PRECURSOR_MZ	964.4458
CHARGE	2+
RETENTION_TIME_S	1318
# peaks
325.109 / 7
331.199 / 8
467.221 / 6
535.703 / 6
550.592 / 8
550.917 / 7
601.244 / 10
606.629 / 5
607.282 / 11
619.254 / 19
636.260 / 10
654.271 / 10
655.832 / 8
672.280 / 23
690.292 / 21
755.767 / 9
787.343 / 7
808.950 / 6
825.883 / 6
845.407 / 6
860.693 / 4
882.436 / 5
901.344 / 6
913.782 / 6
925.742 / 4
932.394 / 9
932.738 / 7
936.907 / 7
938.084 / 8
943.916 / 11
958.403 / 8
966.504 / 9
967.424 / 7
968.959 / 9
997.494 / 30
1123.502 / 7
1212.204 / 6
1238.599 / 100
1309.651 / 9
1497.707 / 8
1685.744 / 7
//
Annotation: 331.199 = y3 | 997.494 = y10 | 1238.599 = y13 | 1497.707 = y16 | 619.254 = b6 | 690.292 = b7 | 787.343 = b8 | 882.436 = y9-H2O | 601.244 = b6-H2O | 672.280 = b7-H2O
Call: EATESTAPGSPTGQGPESPK, 0.90
Modifications: none; Matched intensity: 50%; Bond coverage: 6 of 19; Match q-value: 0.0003; Precursor neutral mass: 1926.877 Da; Order not fixed by the main ion series: E1-E4, S5-T6, G9-S10, P11-E17, S18-K20

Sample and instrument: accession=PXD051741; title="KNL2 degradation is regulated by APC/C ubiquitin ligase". The biological source of the sample is Arabidopsis thaliana. Conditions of this sample: extract: IgG bead affinity purification, in-gel tryptic digest. Proteolysis was carried out with trypsin. Mass spectrometer used: maXis.